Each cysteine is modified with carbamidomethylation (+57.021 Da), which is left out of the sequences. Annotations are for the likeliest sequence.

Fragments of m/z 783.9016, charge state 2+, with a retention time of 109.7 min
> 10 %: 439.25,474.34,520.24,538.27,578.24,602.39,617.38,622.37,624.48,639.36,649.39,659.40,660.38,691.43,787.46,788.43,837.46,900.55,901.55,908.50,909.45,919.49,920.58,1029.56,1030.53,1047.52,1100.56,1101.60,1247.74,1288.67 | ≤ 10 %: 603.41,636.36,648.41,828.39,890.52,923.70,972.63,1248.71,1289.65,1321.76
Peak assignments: 474.34 -> y4, 602.39 -> y5, 659.40 -> y6, 787.46 -> y8, 900.55 -> y9, 1029.56 -> y10, 1100.56 -> y11, 1247.74 -> y12, 624.48 -> y12++, 538.27 -> b5, 837.46 -> b8, 908.50 -> b9, 1321.76 -> b13, 520.24 -> b5-H2O, 649.39 -> b6-H2O, 890.52 -> b9-H2O, 439.25 -> a4, 639.36 -> a6, 603.41 -> y5 13C, 660.38 -> y6 13C, 788.43 -> y8 13C, 901.55 -> y9 13C, 909.45 -> b9 13C, 1030.53 -> y10 13C, 1101.60 -> y11 13C, 1248.71 -> y12 13C
Ranking:
1) YGVFAEIGAGQEVAR (very high)
Chemical formula: C70H107N19O22 | Monoisotopic mass: 1565.7838 Da | Error: +3.1 ppm | Explained intensity: 82% | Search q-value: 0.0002 | Neutral mass: 1565.789 Da | Order not shown by the fragments: Y1-V3, E12-V13, A14-R15

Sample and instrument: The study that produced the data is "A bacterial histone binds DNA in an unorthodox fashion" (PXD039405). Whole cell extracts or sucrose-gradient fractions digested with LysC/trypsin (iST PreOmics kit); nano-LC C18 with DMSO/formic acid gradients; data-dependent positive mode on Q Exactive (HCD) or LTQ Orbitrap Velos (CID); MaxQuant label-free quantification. Experimental condition: organism: Bdellovibrio bacteriovorus; material: cells; extract: sucrose gradient top fraction (soluble cytosolic proteins); method: LTQ Orbitrap Velos, CID, 120 min stepped gradient. The proteins underwent trypsin digestion. MS/MS fragmentation: CID. Fragments were measured at unit resolution, so match them within 0.5 m/z.